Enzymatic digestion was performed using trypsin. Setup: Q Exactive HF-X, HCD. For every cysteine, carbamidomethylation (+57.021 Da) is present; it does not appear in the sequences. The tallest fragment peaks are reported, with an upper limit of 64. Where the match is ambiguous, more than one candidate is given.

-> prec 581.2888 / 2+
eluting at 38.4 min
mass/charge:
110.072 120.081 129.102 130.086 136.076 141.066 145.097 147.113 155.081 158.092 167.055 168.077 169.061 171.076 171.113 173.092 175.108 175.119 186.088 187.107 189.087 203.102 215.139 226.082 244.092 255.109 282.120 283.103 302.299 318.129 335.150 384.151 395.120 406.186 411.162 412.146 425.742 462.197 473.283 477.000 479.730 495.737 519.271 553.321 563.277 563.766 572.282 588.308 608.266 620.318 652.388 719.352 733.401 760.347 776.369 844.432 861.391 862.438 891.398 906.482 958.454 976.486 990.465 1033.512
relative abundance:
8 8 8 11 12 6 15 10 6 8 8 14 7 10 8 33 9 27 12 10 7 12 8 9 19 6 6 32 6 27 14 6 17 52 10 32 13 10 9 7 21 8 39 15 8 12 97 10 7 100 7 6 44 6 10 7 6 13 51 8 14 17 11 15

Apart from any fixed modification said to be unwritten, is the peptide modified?
No modifications to list.

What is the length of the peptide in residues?
The peptide is 10 residues long.

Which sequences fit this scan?
#1 QGNELTIACR - 0.99

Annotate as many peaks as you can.
a2+ = 158.092, b2-H2O+ = 168.077, b2-NH3+ = 169.061, y1+ = 175.119, b2+ = 186.088, LT internal = 215.139, NE-H2O internal = 226.082, NE internal = 244.092, b3-H2O+ = 282.120, b3-NH3+ = 283.103, y2+ = 335.150, y3+ = 406.186, b4-H2O+ = 411.162, b4-NH3+ = 412.146, y4+ = 519.271, p-H2O++ = 572.282, y5+ = 620.318, y6+ = 733.401, y7-H2O+ = 844.432, y7+ = 862.438, y8+ = 976.486, y9+ = 1033.512

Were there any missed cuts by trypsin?
No, none.

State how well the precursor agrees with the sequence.
A theoretical m/z of 581.2877 puts the error at +1.9 ppm.